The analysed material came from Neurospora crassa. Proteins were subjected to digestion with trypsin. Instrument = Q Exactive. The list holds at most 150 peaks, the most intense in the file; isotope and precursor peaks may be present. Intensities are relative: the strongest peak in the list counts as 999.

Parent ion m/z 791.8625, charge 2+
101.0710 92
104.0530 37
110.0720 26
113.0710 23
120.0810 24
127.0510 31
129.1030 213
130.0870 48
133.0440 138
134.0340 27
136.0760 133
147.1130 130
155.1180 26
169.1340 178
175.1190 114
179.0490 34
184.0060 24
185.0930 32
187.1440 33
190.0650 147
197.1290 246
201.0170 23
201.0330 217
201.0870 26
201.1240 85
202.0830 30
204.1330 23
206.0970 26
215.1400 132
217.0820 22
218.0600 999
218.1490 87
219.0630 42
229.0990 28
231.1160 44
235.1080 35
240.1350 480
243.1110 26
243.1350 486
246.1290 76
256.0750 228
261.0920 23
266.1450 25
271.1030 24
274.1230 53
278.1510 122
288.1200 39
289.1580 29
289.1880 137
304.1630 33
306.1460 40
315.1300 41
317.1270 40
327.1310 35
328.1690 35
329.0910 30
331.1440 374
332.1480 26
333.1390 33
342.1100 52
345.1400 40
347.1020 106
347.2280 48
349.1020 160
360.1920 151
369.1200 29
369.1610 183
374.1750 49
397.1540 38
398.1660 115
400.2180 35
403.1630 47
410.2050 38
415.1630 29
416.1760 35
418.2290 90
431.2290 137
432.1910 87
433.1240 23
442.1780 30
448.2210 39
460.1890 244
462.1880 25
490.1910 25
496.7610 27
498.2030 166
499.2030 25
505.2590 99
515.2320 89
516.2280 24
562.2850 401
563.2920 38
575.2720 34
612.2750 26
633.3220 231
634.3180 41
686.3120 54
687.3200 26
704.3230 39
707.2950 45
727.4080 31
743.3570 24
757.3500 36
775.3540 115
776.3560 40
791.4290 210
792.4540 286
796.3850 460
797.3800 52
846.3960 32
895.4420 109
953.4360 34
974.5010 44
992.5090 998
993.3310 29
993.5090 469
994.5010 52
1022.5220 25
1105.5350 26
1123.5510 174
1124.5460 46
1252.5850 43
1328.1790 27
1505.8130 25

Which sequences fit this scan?
#1 GC(cam)LEMPVYAGSEAAK 99%

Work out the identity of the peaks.
104.0530 [imm. M], 129.1030 [y_1-18], 130.0870 [y_1-17], 133.0440 [imm. C(cam)], 136.0760 [imm. Y], 147.1130 [y_1], 169.1340 [internal PV-28], 190.0650 [a_2], 197.1290 [internal PV], 201.0870 [internal EA], 201.1240 [y_2-17], 215.1400 [internal LE-28], 217.0820 [internal SE], 218.0600 [b_2], 218.1490 [y_2], 219.0630 [b_2 iso1], 229.0990 [internal MP], 235.1080 [internal YA], 243.1350 [internal LE], 246.1290 [internal C(cam)L-28], 261.0920 [internal EM], 274.1230 [internal C(cam)L], 288.1200 [internal SEA], 289.1880 [y_3], 328.1690 [internal MPV], 331.1440 [b_3], 332.1480 [b_3 iso1], 345.1400 [internal AGSE], 360.1920 [internal PVY], 374.1750 [internal LEM], 400.2180 [y_4-18], 403.1630 [internal C(cam)LE], 418.2290 [y_4], 431.2290 [internal PVYA], 432.1910 [a_4], 442.1780 [b_4-18], 448.2210 [y_9(2+)], 460.1890 [b_4], 496.7610 [y_10(2+)], 505.2590 [y_5], 562.2850 [y_6], 563.2920 [y_6 iso1], 633.3220 [y_7], 796.3850 [y_8], 895.4420 [y_9], 974.5010 [y_10-18], 992.5090 [y_10], 993.5090 [y_10 iso1], 1105.5350 [y_11-18], 1123.5510 [y_11], 1124.5460 [y_11 iso1], 1252.5850 [y_12]

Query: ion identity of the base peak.
m/z 218.0600 is labelled b_2, which refers to the first 2 residues (GC), charge 1+.

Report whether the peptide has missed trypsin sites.
No site was missed.

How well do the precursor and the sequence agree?
The theoretical m/z is 791.8656, which gives an error of -4.0 ppm.

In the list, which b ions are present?
b2, b3 and b4.